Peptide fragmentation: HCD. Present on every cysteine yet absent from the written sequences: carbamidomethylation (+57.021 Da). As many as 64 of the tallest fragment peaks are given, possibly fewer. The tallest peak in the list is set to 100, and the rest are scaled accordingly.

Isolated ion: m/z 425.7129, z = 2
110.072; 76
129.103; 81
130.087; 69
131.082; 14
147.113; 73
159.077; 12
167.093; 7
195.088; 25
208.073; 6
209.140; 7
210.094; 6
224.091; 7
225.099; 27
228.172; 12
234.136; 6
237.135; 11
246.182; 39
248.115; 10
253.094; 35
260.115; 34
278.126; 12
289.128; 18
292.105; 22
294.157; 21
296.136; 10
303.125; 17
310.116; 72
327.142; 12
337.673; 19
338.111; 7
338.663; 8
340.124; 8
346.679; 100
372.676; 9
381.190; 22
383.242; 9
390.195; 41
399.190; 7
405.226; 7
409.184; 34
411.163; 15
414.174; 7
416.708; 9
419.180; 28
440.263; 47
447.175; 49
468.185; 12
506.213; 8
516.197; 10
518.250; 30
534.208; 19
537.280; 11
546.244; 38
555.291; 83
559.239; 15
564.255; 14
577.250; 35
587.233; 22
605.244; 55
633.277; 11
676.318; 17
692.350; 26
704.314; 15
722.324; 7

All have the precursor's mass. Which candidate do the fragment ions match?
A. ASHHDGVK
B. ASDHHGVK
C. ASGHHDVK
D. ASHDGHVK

Pick D, ASHDGHVK. Ion types: b and y; matched: 11 for A, 11 for B, 9 for C and 15 for D.

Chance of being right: 99%
What each peak is: 346.679 (y(6)^2) | 555.291 (y(5)) | 129.103 (y(1)-H2O) | 110.072 (Imm-H) | 147.113 (y(1)) | 310.116 (HDG internal) | 130.087 (y(1)-NH3) | 605.244 (b(6)) | 447.175 (HDGH internal) | 440.263 (y(4)) | 390.195 (y(7)^2) | 246.182 (y(2)) | 577.250 (a(6)) | 253.094 (HD internal) | 409.184 (DGHV internal) | 225.099 (SH internal) | 692.350 (y(6)) | 195.088 (GH internal) | 587.233 (b(6)-H2O) | 381.190 (y(7)-H2O^2) | 294.157 (GHV internal) | 337.673 (y(6)-H2O^2) | 303.125 (b(6)^2) | 676.318 (a(7)) | 411.163 (b(4)) | 704.314 (b(7)) | 131.082 (a(2)) | 468.185 (b(5)) | 278.126 (b(3)-H2O) | 228.172 (y(2)-H2O) | 159.077 (b(2)) | 237.135 (HV internal) | 537.280 (y(5)-H2O) | 296.136 (b(3)) | 416.708 (prec-H2O^2) | 383.242 (y(3)) | 340.124 (SHD internal) | 209.140 (HV-CO internal) | 167.093 (GH-CO internal)